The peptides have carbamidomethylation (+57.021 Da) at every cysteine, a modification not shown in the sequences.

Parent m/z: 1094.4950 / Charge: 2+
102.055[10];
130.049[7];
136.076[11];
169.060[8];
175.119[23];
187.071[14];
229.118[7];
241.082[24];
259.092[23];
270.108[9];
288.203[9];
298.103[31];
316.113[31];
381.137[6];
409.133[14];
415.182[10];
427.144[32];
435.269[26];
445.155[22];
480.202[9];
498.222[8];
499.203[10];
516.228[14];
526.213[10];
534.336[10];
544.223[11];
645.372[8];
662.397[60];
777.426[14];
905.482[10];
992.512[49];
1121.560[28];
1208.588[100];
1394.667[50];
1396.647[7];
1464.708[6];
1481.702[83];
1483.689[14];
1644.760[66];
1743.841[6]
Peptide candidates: {"EGEEVYSWSESQDQVFLR": 0.99}
Modified residues: none; Elemental formula: C96H138N24O35; Calculated mass: 2186.9756 Da; Share of listed intensity explained: 90%; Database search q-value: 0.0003; Stretches of unproven order: E1-G2
Peaks accounted for:
| m/z | ion |
|---|---|
| 175.119 | y1 |
| 288.203 | y2 |
| 435.269 | y3 |
| 534.336 | y4 |
| 662.397 | y5 |
| 777.426 | y6 |
| 905.482 | y7 |
| 992.512 | y8 |
| 1121.560 | y9 |
| 1208.588 | y10 |
| 1394.667 | y11 |
| 1481.702 | y12 |
| 1644.760 | y13 |
| 1743.841 | y14 |
| 187.071 | b2 |
| 316.113 | b3 |
| 445.155 | b4 |
| 544.223 | b5 |
| 645.372 | y5-NH3 |
| 169.060 | b2-H2O |
| 298.103 | b3-H2O |
| 427.144 | b4-H2O |
| 526.213 | b5-H2O |
| 102.055 | a1 |
| 516.228 | a5 |
| 229.118 | int EV |
| 241.082 | int EE-H2O |
| 259.092 | int EE |
| 415.182 | int GEEV |
| 136.076 | Imm-Y |

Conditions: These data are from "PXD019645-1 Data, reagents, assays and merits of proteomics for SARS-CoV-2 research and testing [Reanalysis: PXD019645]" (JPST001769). Enzyme used for proteolysis: trypsin. Which instrument? Orbitrap Fusion Lumos.